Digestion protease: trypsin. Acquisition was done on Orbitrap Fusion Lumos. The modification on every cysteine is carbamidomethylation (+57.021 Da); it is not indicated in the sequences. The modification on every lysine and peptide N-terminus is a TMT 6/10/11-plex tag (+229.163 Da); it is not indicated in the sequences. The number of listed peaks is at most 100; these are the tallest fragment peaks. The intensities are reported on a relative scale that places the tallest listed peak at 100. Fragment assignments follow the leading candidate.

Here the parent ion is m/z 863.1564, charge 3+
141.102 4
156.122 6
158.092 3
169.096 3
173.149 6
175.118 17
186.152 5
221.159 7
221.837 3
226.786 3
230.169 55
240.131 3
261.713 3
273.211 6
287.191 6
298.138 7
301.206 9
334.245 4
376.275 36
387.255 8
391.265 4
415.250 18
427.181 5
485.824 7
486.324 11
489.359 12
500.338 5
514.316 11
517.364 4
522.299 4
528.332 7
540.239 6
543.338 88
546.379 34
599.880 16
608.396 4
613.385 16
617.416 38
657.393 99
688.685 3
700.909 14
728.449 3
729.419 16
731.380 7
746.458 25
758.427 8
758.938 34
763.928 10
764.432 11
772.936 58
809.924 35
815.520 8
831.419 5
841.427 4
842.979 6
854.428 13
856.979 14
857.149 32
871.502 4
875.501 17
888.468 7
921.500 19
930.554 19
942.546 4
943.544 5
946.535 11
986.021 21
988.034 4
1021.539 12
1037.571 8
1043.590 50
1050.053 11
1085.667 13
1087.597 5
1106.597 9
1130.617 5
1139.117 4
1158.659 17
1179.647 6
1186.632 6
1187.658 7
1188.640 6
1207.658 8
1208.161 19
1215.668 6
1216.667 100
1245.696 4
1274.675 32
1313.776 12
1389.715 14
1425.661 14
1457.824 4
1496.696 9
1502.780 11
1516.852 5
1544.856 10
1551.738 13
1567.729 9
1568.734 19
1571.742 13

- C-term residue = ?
  That is lysine (K).

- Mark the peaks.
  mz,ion
657.39,b8++
543.34,b6++
772.94,b11++
230.17,cleaved tag
1043.59,y8
617.42,y4
376.28,y1
546.38,y3
1274.68,y11
857.15,parent-H2O+++
746.46,y5
986.02,b15++
921.50,b14++
415.25,b2
875.50,y6
613.39,b4
599.88,b7++
729.42,b10++
700.91,b9++
856.98,b13++
1085.67,b6
1313.78,b8
1021.54,b16++
489.36,y2
1502.78,y13
946.54,y7
1050.05,b17++
764.43,b11-H2O++ iso1
486.32,a3
514.32,b3
1544.86,b11
763.93,b11-H2O++
1106.60,b18++
1037.57,y16++
387.26,a2
298.14,internal PAE
485.82,b5++
287.19,b1
427.18,internal PAEE
1130.62,y9
141.10,internal PA-CO
522.30,y8++
1457.82,b10
988.03,y15++
169.10,internal PA
728.45,y5-H2O

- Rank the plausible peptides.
  GQVVKDIDSGSPAEEAGLK - almost certain, 99%

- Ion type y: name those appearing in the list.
  y1, y2, y3, y4, y5, y6, y7, y8, y9, y11, y13, y15 and y16.

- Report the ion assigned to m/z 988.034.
  Identity of m/z 988.034: y15++ - the last 15 residues (KDIDSGSPAEEAGLK), charge 2+.

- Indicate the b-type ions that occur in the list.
  b1, b2, b3, b4, b5, b6, b7, b8, b9, b10, b11, b13, b14, b15, b16, b17 and b18.